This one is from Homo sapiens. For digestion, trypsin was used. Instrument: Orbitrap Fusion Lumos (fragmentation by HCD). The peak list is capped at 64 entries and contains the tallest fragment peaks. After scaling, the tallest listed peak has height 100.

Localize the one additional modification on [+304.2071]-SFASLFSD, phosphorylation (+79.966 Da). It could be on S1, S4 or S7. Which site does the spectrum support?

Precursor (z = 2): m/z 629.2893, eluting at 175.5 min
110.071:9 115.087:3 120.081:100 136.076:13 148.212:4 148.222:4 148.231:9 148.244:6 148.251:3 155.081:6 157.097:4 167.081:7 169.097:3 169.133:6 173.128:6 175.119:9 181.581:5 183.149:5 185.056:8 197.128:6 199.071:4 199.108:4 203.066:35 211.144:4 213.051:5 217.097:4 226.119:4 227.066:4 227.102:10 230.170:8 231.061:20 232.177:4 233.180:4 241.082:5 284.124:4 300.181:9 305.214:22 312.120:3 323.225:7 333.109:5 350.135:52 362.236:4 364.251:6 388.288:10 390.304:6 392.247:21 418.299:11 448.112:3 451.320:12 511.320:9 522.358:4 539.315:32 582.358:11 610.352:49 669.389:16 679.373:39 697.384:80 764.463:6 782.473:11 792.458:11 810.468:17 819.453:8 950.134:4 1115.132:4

The modification is assigned to S7: [+304.2071]-SFASLFS[+79.9663]D. Putting the modification on S7 matches y3 at 448.112, b4 at 697.384 and b5 at 810.468; putting it on S4 does not. Agreement with b2 at 539.315, b3 at 610.352 and b4 at 697.384 is found for S7 but not for S1.

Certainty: 99%
Ion assignments: 448.112 -> y3; 392.247 -> b1; 539.315 -> b2; 610.352 -> b3; 697.384 -> b4; 810.468 -> b5; 203.066 -> y2-98; 350.135 -> y3-98; 679.373 -> b4-18; 792.458 -> b5-18; 364.251 -> a1; 511.320 -> a2; 582.358 -> a3; 669.389 -> a4; 782.473 -> a5; 120.081 -> imm F; 305.214 -> tag ion